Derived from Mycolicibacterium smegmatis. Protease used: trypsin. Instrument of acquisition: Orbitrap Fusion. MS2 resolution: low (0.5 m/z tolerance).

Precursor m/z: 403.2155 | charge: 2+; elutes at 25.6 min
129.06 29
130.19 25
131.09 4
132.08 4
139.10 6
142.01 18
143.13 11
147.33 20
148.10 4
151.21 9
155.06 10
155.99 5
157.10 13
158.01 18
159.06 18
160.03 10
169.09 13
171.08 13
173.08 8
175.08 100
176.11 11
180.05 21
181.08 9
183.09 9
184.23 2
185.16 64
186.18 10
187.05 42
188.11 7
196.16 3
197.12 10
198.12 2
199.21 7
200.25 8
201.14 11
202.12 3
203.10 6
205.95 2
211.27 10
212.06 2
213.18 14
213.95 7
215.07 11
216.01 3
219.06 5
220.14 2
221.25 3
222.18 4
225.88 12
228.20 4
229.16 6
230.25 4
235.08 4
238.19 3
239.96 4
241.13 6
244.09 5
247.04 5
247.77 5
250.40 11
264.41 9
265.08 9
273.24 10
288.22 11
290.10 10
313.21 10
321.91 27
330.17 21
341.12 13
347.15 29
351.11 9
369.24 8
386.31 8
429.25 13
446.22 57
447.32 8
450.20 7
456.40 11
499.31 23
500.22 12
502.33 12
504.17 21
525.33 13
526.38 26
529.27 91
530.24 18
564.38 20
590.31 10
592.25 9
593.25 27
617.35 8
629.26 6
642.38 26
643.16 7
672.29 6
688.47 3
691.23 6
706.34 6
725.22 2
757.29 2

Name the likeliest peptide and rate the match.
VLM[Oxidation]VGDR
Reliability: 0.99

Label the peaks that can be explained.
157.10 -> y1-H2O, 175.08 -> y1, 185.16 -> a2, 213.18 -> b2, 290.10 -> y2, 330.17 -> y3-NH3, 347.15 -> y3, 446.22 -> y4, 447.32 -> y4 isotope, 593.25 -> y5, 706.34 -> y6

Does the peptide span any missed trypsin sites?
None were missed.

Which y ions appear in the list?
y1, y2, y3, y4, y5 and y6.

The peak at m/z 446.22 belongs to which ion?
The ion y4 gives the peak at m/z 446.22; it corresponds to the last 4 residues (VGDR), charge 1+.